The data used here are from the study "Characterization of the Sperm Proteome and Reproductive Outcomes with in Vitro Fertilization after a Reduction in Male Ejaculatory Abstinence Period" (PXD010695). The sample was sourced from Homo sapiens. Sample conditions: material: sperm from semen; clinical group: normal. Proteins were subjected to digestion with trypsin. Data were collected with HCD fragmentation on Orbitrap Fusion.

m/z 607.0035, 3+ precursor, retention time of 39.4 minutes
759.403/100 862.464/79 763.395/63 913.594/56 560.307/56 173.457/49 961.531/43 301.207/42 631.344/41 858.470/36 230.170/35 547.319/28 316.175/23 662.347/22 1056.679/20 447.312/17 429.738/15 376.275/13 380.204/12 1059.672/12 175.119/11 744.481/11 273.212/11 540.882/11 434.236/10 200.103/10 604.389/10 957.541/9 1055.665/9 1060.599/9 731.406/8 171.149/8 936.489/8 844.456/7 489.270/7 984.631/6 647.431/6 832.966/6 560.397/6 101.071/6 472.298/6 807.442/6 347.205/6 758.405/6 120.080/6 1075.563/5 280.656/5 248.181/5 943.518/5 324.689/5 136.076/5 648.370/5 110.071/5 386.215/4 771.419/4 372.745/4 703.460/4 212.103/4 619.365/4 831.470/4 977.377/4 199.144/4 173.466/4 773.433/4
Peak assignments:
imm. Q: 101.071
internal VV-CO: 171.149
y1: 175.119
internal VV: 199.144
internal AQ: 200.103
intact tag: 230.170
a1: 273.212
b1: 301.207
y3: 347.205
y4: 434.236
b3: 489.270
y5: 547.319
b4: 560.307
b5: 631.344
y6: 662.347
a6: 731.406
b6: 759.403
y7: 763.395
y8-H2O: 844.456
b7: 858.470
y8: 862.464
y9-H2O: 943.518
b8: 957.541
y9: 961.531
y10: 1060.599
Call: [TMT6plex]-AMGAAQVVVTDLSATR 0.99
Mods: a TMT 6/10/11-plex tag on the N-terminus; Precursor mass error: +0.8 ppm; Cleavages seen: 13 of 15; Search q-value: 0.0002; Protein: Sorbitol dehydrogenase (SORD, Q00796); Protein's organism: Homo sapiens; Neutral mass: 1817.989 Da; Order not fixed by the main ion series: M2-G3, A14-T15